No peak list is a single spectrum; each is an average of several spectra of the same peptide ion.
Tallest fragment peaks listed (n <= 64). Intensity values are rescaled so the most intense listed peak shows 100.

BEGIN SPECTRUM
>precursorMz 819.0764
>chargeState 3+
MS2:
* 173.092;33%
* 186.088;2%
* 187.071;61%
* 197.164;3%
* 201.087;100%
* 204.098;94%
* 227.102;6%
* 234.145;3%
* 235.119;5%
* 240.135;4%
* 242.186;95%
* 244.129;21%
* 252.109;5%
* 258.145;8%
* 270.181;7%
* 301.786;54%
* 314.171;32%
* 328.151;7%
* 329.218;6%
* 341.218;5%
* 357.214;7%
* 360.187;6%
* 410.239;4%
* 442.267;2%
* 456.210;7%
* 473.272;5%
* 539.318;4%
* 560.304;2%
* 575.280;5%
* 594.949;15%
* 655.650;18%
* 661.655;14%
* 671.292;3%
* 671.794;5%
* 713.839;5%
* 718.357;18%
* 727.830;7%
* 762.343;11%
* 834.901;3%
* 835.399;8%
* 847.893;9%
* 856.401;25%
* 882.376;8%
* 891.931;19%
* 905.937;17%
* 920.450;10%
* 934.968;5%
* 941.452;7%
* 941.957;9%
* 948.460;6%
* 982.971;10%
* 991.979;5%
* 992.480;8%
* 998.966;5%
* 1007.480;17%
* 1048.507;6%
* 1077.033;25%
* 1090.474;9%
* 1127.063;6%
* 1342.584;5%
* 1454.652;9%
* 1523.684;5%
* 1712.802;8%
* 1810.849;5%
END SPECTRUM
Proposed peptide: AELKPETQTGMHAHHNLSLGVAN
Probability correct: 99%
Modified residues: none
Bonds covered: 10 of 22
Protein match: 4-hydroxy-2-oxovalerate aldolase (mhpE, P51020)
Position in protein: 186-208
Species: Escherichia coli
Fragment assignments: 204.098 [y2 +AN], 360.187 [y4 +GV], 473.272 [y5 +L], 560.304 [y6 +S], 1007.480 [y19(2+)], 201.087 [b2 +AE], 314.171 [b3 +L], 442.267 [b4 +K], 539.318 [b5 +P], 834.901 [b15(2+)], 948.460 [b17(2+) +NL], 991.979 [b18(2+) +S], 1077.033 [b20(2+) +LG], 186.088 [y2-H2O], 187.071 [y2-NH3], 835.399 [y16-NH3(2+)], 998.966 [y19-NH3(2+)], 982.971 [b18-H2O(2+)], 173.092 [a2], 227.102 [internal-PE], 240.135 [internal-SLG-H2O], 242.186 [internal-LK], 252.109 [internal-HN], 258.145 [internal-SLG], 270.181 [internal-LGV], 328.151 [internal-PET], 341.218 [internal-LGVA], 357.214 [internal-SLGV], 456.210 [internal-PETQ], 992.480 [b18(2+) M+1]

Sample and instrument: Sampled organism(s): Escherichia coli. Fragmentation method: HCD.